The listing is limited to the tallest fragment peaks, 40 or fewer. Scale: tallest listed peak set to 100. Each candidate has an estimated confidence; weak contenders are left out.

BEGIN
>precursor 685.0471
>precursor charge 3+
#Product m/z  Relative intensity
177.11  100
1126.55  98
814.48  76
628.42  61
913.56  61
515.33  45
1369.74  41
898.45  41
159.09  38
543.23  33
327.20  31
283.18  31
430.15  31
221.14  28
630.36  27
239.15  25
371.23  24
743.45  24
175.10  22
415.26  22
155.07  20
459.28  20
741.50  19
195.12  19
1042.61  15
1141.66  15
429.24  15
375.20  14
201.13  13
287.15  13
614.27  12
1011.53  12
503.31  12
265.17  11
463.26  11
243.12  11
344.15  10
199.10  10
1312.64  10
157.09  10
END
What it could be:
* (cam)-IQDRQEAIDWLLGLAVR (0.20)
* IQDRQE(cam)AIDWLLGLAVR (0.05)
* IQD(cam)RQEAIDWLLGLAVR (0.05)
* something else (0.70)
Too few site-determining ions to place the modification firmly.
Measured neutral mass: 2052.119 Da
What each peak is for the leading candidate:
- 1126.55: b9
- 628.42: y6
- 515.33: y5
- 898.45: b7
- 159.09: immonium W
- 741.50: y7
- 1042.61: y9
- 1011.53: b8
- 1312.64: b10

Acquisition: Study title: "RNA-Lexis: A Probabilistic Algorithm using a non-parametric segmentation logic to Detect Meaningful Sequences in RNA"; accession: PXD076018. Sample species: Homo sapiens. The enzyme used for digestion was trypsin. Instrument = Orbitrap Exploris 480. Multiply charged fragments may be listed at their singly charged m/z, since the data were charge-deconvoluted.